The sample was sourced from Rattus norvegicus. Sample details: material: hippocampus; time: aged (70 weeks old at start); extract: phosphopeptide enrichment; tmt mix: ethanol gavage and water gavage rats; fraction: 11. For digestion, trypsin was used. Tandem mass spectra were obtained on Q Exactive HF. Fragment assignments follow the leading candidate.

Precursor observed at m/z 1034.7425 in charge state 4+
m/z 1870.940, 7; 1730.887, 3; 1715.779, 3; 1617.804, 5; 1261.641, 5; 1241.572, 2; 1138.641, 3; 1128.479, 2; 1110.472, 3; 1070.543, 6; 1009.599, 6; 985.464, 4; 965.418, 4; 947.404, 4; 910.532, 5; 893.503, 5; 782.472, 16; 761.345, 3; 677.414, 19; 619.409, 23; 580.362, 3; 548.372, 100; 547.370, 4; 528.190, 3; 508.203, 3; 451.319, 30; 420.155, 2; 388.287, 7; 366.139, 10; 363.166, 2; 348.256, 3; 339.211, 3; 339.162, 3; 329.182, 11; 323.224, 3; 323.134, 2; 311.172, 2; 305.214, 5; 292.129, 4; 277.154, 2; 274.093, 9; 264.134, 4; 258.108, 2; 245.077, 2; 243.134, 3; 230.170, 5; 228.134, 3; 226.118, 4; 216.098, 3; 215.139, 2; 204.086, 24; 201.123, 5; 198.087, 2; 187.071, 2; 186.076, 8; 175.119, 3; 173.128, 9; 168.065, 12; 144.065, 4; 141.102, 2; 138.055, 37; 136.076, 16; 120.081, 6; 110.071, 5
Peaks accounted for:
y1: 451.319
y2: 548.372
y3: 619.409
y4: 782.472
y5: 910.532
y6: 1009.599
y7: 1138.641
b2: 201.123
b3: 329.182
b9: 965.418
b10: 1128.479
b11: 1241.572
y5-NH3: 893.503
b3-H2O: 311.172
b7-H2O: 761.345
b9-H2O: 947.404
b10-H2O: 1110.472
a2: 173.128
internal DA: 187.071
internal NT-H2O: 198.087
internal TI: 215.139
internal NT: 216.098
internal VQ: 228.134
internal LE: 243.134
internal AGE: 258.108
internal QY-CO: 264.134
internal YI: 277.154
internal QY: 292.129
internal QYA: 363.166
internal C[+57.0215]TAS: 420.155
internal QYTD: 508.203
immonium Y: 136.076
whole tag: 305.214
Rank 1: SIQYTDAGEYIC[+57.0215]TASNTIGQDSQSMYLEVQYAPK[+304.2071]
Chance of being right: 90%
Chemical formula: C173[13C]7H276N42[15N]2O63S2; Calculated mass: 4134.9363 Da; Share of listed intensity explained: 58%; Backbone bonds with an ion: 12 of 33; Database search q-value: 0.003; Source protein: Neural cell adhesion molecule 1 (Ncam1, P13596); Organism: Rattus norvegicus; Neutral mass: 4134.941 Da; Order not fixed by the main ion series: S1-I2, Y4-E9, C12-L27